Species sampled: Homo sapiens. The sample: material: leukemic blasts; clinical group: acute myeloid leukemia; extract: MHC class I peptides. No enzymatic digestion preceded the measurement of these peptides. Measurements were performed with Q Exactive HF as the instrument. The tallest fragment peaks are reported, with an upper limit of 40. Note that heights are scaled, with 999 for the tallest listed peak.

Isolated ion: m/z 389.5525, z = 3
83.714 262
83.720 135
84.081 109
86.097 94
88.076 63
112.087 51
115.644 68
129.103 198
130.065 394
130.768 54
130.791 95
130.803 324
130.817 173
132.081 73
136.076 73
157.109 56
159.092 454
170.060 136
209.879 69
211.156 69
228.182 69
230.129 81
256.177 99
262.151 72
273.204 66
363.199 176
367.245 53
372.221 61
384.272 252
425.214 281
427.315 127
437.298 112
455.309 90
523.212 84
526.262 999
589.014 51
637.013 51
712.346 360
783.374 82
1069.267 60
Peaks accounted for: 425.214 is y3 +SRY, 526.262 is y4 +T, 712.346 is y5 +W, 783.374 is y6 +A, 256.177 is b2 +RV, 384.272 is b3 +K, 455.309 is b4 +A, 367.245 is b3-NH3, 437.298 is b4-H2O, 228.182 is a2, 427.315 is a4, 84.081 is immonium K-NH3, 112.087 is immonium R-NH3, 136.076 is immonium Y, 159.092 is immonium W
Peptide: RVKAWTSRY (0.99)
Modifications: none | Elemental formula: C53H83N17O13 | Theoretical neutral mass: 1165.6356 Da | Error: +0.0 ppm | Matched intensity: 52% | Backbone bonds with an ion: 5 of 8 | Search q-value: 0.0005 | From protein: Nurim (NRM, Q8IXM6) | Residues: 84-92 | Species: Homo sapiens | Measured neutral mass: 1165.636 Da | Residues whose order the peaks leave open: R1-V2, S7-Y9